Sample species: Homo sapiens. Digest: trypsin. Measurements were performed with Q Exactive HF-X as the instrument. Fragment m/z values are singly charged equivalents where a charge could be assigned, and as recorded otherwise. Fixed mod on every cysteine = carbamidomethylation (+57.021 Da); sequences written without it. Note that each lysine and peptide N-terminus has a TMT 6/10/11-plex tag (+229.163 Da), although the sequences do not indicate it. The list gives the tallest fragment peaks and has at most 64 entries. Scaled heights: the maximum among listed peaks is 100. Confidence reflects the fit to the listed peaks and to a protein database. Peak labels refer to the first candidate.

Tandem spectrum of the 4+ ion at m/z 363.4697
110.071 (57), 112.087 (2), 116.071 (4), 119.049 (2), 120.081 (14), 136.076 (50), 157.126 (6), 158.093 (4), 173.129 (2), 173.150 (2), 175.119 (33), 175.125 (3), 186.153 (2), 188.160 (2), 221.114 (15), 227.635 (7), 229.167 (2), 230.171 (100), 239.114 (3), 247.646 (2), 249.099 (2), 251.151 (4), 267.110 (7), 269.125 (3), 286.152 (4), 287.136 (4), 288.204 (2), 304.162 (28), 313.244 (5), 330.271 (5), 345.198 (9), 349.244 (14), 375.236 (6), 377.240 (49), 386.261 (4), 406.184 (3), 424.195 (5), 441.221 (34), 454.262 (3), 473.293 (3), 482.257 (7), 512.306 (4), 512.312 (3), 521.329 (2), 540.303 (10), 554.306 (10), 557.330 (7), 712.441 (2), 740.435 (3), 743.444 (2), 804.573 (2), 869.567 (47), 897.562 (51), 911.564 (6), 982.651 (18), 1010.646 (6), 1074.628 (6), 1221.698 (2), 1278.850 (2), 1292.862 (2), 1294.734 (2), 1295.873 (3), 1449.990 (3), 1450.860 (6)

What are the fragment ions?
175.119 -> y1; 304.162 -> y2; 441.221 -> y3; 221.114 -> y3^2; 554.306 -> y4; 911.564 -> y5; 1074.628 -> y6; 377.240 -> b1; 540.303 -> b2; 897.562 -> b3; 1010.646 -> b4; 158.093 -> y1-NH3; 286.152 -> y2-H2O; 287.136 -> y2-NH3; 424.195 -> y3-NH3; 349.244 -> a1; 512.306 -> a2; 869.567 -> a3; 982.651 -> a4; 1450.860 -> precursor; 239.114 -> int HE-CO; 249.099 -> int HE-H2O; 251.151 -> int LH; 267.110 -> int HE; 521.329 -> int YK; 110.071 -> immonium H; 112.087 -> immonium R-NH3; 120.081 -> immonium F; 136.076 -> immonium Y; 230.171 -> intact tag

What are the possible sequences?
FYKLHER
Probability correct: 0.99